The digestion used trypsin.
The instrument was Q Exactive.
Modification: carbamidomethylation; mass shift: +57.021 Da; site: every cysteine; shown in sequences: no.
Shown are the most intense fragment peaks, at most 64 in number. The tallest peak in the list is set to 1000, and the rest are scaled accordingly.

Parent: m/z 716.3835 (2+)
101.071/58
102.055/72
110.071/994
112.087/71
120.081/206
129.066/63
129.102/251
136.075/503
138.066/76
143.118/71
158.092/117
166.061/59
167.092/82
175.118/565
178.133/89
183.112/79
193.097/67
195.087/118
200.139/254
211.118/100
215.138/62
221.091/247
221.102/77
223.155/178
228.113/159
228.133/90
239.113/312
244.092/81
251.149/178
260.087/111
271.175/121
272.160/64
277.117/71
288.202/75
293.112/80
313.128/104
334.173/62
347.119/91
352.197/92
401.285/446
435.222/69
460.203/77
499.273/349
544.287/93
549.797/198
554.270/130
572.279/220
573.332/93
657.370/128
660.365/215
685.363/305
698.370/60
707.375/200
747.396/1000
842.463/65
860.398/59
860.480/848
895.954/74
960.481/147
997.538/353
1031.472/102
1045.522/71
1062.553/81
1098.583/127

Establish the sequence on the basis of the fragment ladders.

For precursor m/z 716.3835 and charge 2+: neutral mass 1430.752 Da.

Take water plus a proton (19.018) as the start and read the y series from the C-terminus:
y1 175.118: +156.100 = R
y2 288.202: +113.084 = L/I
y3 401.285: +113.083 = L/I
y5 573.332: +172.047 = a gap that may be D + G (this step gives no order)
y6 660.365: +87.033 = S
y7 747.396: +87.031 = S
y8 860.480: +113.084 = L/I
y9 997.538: +137.058 = H
y10 1098.583: +101.045 = T
Remainder from the last y ion to MH+: 333.18 = a stretch of undetermined residues

Reading from the N-terminal end, the b series starts at a proton (1.007):
b2 221.091: +220.084 = a gap that may be G + Y (this step gives no order)
b3 334.173: +113.082 = L/I
b4 435.222: +101.049 = T
b5 572.279: +137.057 = H
b6 685.363: +113.084 = L/I
b(n) 1031.472: +346.109 = a gap that may be C(+57.02) + W (this step gives no order)
MH+ minus water minus the last b ion: 382.28 = a stretch of undetermined residues

The steps fix <gap 220.084>LTHLSS<gap 172.047>LLR, where a mass stands for residues that they leave open. L is written for L/I.

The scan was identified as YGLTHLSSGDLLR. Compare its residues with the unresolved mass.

220.084 Da is YG, whose residues add up to 220.085.
172.047 Da is GD, whose residues add up to 172.048.
Peptide mass: 1430.752 Da (calculated).

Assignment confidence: almost certain, 99%
Peak labels: 747.40 y7, 110.07 H immonium, 860.48 y8, 175.12 y1, 136.08 Y immonium, 401.29 y3, 997.54 y9, 499.27 y9^2, 239.11 TH internal, 685.36 b6, 221.09 b2, 572.28 b5, 660.37 y6, 707.38 precursor-H2O^2, 549.80 y10^2, 223.16 HL-CO internal, 251.15 HL internal, 554.27 b5-H2O, 657.37 a6, 1098.58 y10, 271.18 y2-NH3, 158.09 y1-NH3, 260.09 SGD internal, 1031.47 b10, 211.12 TH-CO internal, 573.33 y5, 544.29 a5, 352.20 LTH internal, 347.12 SSGD internal, 221.10 TH-H2O internal, 288.20 y2, 112.09 R-NH3 immonium, 435.22 b4, 193.10 a2, 842.46 y8-H2O, 272.16 GLT internal, 334.17 b3, 215.14 LT internal